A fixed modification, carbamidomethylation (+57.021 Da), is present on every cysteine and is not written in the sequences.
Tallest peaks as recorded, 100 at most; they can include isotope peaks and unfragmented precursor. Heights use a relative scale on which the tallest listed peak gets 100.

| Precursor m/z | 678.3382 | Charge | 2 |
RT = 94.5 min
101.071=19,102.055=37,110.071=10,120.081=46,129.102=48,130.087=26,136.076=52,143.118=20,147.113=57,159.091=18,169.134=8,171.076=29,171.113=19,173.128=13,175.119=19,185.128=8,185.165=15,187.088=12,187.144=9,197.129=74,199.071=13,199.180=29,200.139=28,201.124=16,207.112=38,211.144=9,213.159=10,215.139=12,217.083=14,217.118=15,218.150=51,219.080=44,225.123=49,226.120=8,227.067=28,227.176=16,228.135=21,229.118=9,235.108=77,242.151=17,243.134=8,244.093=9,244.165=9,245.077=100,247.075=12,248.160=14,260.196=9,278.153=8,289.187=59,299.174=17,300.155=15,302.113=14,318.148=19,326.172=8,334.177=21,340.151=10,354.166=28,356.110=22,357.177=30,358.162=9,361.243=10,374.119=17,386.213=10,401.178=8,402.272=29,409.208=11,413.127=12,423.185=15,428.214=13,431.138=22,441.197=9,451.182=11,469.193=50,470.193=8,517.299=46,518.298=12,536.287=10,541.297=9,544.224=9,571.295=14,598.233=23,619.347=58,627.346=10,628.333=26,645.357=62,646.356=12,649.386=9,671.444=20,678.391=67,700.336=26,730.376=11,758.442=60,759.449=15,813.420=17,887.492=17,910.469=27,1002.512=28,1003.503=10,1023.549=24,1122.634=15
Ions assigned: 197.129 a2; 645.357 y6; 758.442 y7; 289.187 y3; 147.113 y1; 218.150 y2; 469.193 b4; 225.123 b2; 129.102 y1-H2O; 517.299 y5; 207.112 b2-H2O; 102.055 E immonium; 357.177 internal LQD; 402.272 y4; 1002.512 y9; 354.166 b3; 200.139 y2-H2O; 628.333 y6-NH3; 130.087 y1-NH3; 598.233 b5; 356.110 internal EDE-H2O; 101.071 Q immonium; 374.119 internal EDE; 887.492 y8; 201.124 y2-NH3; 759.449 y7 isotope; 300.155 internal DLA; 428.214 internal QDLA; 646.356 y6 isotope; 518.298 y5 isotope; 451.182 b4-H2O; 340.151 internal LED-H2O; 627.346 y6-H2O; 358.162 internal LED; 441.197 a4; 326.172 a3; 470.193 b4 isotope
Candidates: {"(-17.03)-QLEDELQDLAAK": "confident, 99%"}
Modified residues: cyclisation to pyroglutamate on the N-terminus
Calculated mass: 1354.6616 Da
Precursor error: +0.2 ppm
Intensity explained: 46%
Bond coverage: 10 of 11
Source protein: Serine/threonine-protein kinase MRCK beta (CDC42BPB, Q9Y5S2)
Species: Homo sapiens
Observed mass: 1354.662 Da
Order not shown by the fragments: Q1-L2
Another precursor seems to contribute: YAVLYQPLFDK, charge 2, m/z 678.86; its peaks: 235.108 b2; 334.177 b3; 409.208 y3; 619.347 y5; 910.469 y7; 1023.549 y8

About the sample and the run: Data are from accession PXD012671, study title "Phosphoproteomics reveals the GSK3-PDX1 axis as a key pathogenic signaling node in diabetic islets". The study's record names Homo sapiens and Mus musculus. Enzymatic digestion was performed using trypsin. The instrument in this experiment was Q Exactive; ions were fragmented by HCD.